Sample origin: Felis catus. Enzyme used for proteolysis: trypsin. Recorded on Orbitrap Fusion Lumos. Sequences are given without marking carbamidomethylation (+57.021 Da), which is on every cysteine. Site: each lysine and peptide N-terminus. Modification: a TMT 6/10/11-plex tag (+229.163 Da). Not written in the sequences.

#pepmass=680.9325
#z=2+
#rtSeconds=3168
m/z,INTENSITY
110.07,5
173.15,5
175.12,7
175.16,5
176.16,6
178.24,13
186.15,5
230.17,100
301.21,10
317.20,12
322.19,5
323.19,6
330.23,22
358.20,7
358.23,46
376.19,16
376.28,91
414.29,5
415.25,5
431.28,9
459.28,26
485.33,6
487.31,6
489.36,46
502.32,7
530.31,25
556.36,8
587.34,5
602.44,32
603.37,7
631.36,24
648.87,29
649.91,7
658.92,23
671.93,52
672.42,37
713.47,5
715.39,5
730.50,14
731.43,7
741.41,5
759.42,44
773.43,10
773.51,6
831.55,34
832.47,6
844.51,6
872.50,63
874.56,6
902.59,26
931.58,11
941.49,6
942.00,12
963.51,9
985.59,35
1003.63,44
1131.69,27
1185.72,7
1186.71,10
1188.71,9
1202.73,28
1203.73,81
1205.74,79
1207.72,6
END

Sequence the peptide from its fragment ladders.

The neutral mass is 1359.850 Da for the 2+ precursor at m/z 680.9325.

y series, reading in from the C-terminus, initial value water plus a proton (19.018):
y1 376.28: +357.26 = K(+229.16)
y2 489.36: +113.08 = L/I
y3 602.44: +113.08 = L/I
y4 730.50: +128.06 = Q
y5 831.55: +101.05 = T
y6 902.59: +71.04 = A
y7 1003.63: +101.04 = T
Gap from the last y ion to MH+: 357.23 = Q with the terminal +229.16

Starting from a proton (1.007), the b series reads from the N-terminus:
b1 358.23: +357.22 = Q with the terminal +229.16
b2 459.28: +101.05 = T
b3 530.31: +71.03 = A
b4 631.36: +101.05 = T
b5 759.42: +128.06 = Q
b6 872.50: +113.08 = L/I
b7 985.59: +113.09 = L/I
What is left from the last b ion to MH+ less water: 357.26 = K(+229.16)

The matched peptide is QTATQLLK, calculated mass 1359.849 Da. The masses do not tell L from I, so that choice is not read from the ladders.

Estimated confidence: 0.99
Interpreted peaks:
230.17 → cleaved tag
330.23 → a(1)
358.23 → b(1)
376.28 → y(1)
431.28 → a(2)
459.28 → b(2)
489.36 → y(2)
502.32 → y(7)(2+)
530.31 → b(3)
602.44 → y(3)
603.37 → a(4)
631.36 → b(4)
671.93 → prec-H2O(2+)
672.42 → prec-NH3(2+)
713.47 → y(4)-NH3
730.50 → y(4)
731.43 → a(5)
741.41 → b(5)-H2O
759.42 → b(5)
831.55 → y(5)
844.51 → a(6)
872.50 → b(6)
902.59 → y(6)
985.59 → b(7)
1003.63 → y(7)